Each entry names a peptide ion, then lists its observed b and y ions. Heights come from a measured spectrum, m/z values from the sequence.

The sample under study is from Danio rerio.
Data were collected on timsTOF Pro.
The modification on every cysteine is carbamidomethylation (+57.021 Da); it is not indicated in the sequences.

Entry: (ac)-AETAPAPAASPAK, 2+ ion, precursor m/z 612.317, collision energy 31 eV
peak 218.150 9 y(2)
peak 243.098 2 b(2)
peak 315.203 12 y(3)
peak 344.145 28 b(3)
peak 402.235 31 y(4)
peak 415.182 15 b(4)
peak 473.272 12 y(5)
peak 544.309 12 y(6)
peak 583.272 11 b(6)
peak 641.362 44 y(7)
peak 712.399 11 y(8)
peak 809.452 100 y(9)
peak 880.489 13 y(10)
peak 981.536 3 y(11)

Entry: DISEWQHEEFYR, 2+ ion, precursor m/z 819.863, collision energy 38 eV
peak 229.118 54 b(2)
peak 316.150 29 b(3)
peak 338.182 10 y(2)
peak 445.193 63 b(4)
peak 485.251 49 y(3)
peak 614.293 77 y(4)
peak 631.272 36 b(5)
peak 743.336 100 y(5)
peak 759.331 31 b(6)
peak 880.395 21 y(6)
peak 896.390 29 b(7)
peak 1008.453 49 y(7)
peak 1025.432 10 b(8)

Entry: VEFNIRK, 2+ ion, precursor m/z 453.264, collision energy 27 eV
peak 229.118 10 b(2)
peak 303.214 10 y(2)
peak 376.187 11 b(3)
peak 416.298 16 y(3)
peak 530.341 24 y(4)
peak 677.409 100 y(5)
peak 759.415 12 b(6)
peak 806.452 33 y(6)

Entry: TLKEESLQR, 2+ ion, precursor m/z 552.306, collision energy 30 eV
peak 303.178 25 y(2)
peak 343.234 14 b(3)
peak 472.277 11 b(4)
peak 503.294 48 y(4)
peak 632.336 44 y(5)
peak 688.351 28 b(6)
peak 761.379 100 y(6)
peak 801.435 5 b(7)
peak 889.474 72 y(7)
peak 929.494 11 b(8)
peak 1002.558 27 y(8)

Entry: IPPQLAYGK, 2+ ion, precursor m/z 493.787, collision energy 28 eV
peak 367.198 37 y(3)
peak 436.255 15 b(4)
peak 438.235 33 y(4)
peak 549.340 10 b(5)
peak 551.319 41 y(5)
peak 679.377 24 y(6)
peak 776.430 100 y(7)
peak 873.483 12 y(8)

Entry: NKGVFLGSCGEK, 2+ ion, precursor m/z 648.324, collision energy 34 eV
peak 243.145 69 b(2)
peak 300.167 40 b(3)
peak 333.177 44 y(3)
peak 399.235 80 b(4)
peak 493.208 40 y(4)
peak 546.303 16 b(5)
peak 580.240 100 y(5)
peak 637.261 95 y(6)
peak 659.388 82 b(6)
peak 750.345 75 y(7)
peak 897.413 82 y(8)
peak 996.482 33 y(9)
peak 1053.503 18 y(10)

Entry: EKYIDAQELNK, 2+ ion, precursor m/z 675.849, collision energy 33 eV
peak 258.145 19 b(2)
peak 261.156 25 y(2)
peak 374.240 38 y(3)
peak 421.208 63 b(3)
peak 503.282 20 y(4)
peak 534.292 14 b(4)
peak 631.341 35 y(5)
peak 649.319 19 b(5)
peak 702.378 58 y(6)
peak 720.356 9 b(6)
peak 817.405 100 y(7)
peak 848.415 14 b(7)
peak 930.489 53 y(8)
peak 977.457 6 b(8)
peak 1090.542 12 b(9)
peak 1093.552 32 y(9)
peak 1204.584 8 b(10)

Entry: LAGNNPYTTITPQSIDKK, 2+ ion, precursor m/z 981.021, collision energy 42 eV
peak 275.208 77 y(2)
peak 356.193 46 b(4)
peak 390.235 77 y(3)
peak 470.236 93 b(5)
peak 503.319 21 y(4)
peak 567.289 40 b(6)
peak 590.351 81 y(5)
peak 730.352 18 b(7)
peak 815.462 100 y(7)
peak 831.400 33 b(8)
peak 916.510 74 y(8)
peak 1029.594 86 y(9)
peak 1045.531 35 b(10)
peak 1130.642 60 y(10)
peak 1146.579 35 b(11)
peak 1231.689 60 y(11)
peak 1491.805 56 y(13)

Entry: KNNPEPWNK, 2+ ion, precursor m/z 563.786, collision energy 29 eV
peak 243.145 35 b(2)
peak 261.156 58 y(2)
peak 357.188 8 b(3)
peak 447.235 45 y(3)
peak 454.241 8 b(4)
peak 544.288 90 y(4)
peak 583.283 100 b(5)
peak 673.330 18 y(5)
peak 680.336 29 b(6)
peak 770.383 52 y(6)
peak 866.416 8 b(7)
peak 884.426 32 y(7)
peak 980.458 18 b(8)
peak 998.469 22 y(8)